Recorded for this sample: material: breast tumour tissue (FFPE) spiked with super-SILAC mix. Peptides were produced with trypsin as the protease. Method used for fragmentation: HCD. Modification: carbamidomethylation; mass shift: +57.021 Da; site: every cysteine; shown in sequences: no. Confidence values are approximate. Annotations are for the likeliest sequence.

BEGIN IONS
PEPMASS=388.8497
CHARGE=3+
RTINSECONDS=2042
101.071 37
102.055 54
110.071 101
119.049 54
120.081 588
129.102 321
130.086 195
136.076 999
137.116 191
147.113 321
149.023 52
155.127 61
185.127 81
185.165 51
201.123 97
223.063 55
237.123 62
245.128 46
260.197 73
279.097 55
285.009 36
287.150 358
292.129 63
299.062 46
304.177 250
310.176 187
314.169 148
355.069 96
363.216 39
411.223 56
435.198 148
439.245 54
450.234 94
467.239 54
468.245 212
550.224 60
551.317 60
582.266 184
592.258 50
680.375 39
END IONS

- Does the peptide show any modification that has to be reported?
  No, nothing to report.

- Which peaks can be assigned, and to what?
  147.11: y1 +K, 310.18: y2 +Y, 411.22: y3 +T, 468.25: y4 +G, 304.18: b2 +FR, 467.24: b3 +Y, 582.27: b4 +D, 129.10: y1-18, 130.09: y1-17, 450.23: y4-18, 287.15: b2-17, 439.25: a3, 279.10: internal-YD, 435.20: internal-RYD, 550.22: internal-RYDD, 120.08: imm(F), 136.08: imm(Y)

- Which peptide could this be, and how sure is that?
  1. FRYDDGTYK, probability 99%

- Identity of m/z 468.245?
  The annotation at m/z 468.245 is y4, which stands for the last 4 residues (GTYK), charge 1+.

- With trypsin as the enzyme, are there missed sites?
  The chain stayed uncut after R2, which makes 1.

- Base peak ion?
  mz=136.076; ion=imm(Y); description=the immonium ion of tyrosine